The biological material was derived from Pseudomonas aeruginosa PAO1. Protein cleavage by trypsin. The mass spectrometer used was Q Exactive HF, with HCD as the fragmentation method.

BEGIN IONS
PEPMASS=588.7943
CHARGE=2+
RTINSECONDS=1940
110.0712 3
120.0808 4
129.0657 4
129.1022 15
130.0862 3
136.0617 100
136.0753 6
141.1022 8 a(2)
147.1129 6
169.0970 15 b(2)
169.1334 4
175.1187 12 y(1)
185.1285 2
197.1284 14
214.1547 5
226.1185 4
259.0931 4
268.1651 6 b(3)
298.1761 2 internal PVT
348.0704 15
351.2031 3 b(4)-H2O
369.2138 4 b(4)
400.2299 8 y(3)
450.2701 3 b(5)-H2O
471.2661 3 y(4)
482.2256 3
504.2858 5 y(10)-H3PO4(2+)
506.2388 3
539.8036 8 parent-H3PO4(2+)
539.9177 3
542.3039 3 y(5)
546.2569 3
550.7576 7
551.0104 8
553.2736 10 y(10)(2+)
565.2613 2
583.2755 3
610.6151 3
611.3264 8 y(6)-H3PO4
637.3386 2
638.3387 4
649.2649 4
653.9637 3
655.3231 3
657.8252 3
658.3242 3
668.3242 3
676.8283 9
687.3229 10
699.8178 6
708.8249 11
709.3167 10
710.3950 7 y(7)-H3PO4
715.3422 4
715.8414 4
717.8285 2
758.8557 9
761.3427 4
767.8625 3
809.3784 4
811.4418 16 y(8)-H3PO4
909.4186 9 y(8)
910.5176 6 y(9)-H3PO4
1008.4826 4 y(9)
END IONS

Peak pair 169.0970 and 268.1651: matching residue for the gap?
A residue mass of 99.0684, that of valine (V), matches the observed gap of 99.0681.

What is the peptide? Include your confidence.
APVTVS[Phospho]AAPQR (confidence 99%)

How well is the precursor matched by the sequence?
The mass error is +3.4 ppm, as the calculated m/z is 588.7923.